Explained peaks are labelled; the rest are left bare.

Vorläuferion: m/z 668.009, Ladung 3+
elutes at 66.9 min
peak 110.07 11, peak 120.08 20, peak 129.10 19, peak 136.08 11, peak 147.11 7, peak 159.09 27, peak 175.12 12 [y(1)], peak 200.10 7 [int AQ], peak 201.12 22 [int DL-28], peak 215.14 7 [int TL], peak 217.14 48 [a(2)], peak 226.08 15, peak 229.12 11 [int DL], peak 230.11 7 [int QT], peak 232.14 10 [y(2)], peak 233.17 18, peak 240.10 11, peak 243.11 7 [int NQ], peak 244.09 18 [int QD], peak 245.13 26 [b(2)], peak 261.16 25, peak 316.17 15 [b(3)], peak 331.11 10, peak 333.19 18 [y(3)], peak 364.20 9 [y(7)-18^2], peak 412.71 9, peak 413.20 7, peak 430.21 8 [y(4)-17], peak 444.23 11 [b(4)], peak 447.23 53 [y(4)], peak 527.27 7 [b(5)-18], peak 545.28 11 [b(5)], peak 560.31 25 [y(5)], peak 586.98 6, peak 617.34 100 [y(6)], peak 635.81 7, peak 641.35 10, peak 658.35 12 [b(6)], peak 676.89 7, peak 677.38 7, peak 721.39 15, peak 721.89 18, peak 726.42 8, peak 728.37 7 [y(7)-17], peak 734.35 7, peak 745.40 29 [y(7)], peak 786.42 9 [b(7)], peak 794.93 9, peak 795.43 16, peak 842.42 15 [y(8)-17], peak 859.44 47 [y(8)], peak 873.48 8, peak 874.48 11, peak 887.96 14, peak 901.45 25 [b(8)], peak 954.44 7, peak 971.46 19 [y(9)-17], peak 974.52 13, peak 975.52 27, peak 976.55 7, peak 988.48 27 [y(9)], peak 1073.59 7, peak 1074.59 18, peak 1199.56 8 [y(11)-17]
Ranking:
* MLAQTLQDLENQGINTGR, probability 0.99
Chemical formula: C82H140N26O30S | Cleavages seen: 16 of 17 | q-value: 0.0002 | From protein: Pre-B-cell leukemia transcription factor-interacting protein 1 (Pbxip1, Q3TVI8) | Protein positions: 435-452 | Species: Mus musculus | Observed mass: 2001.005 Da | Specificity: one end was not made by the enzyme

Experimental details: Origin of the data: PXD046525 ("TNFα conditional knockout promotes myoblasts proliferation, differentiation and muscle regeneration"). Organism of origin: Mus musculus. The sample: material: primary myoblasts; genotype: floxed control (Tnf flox); time: 2 days differentiation; extract: cytoplasmic protein fraction. Proteins were proteolysed with trypsin. Measured on Orbitrap Exploris 480 (HCD).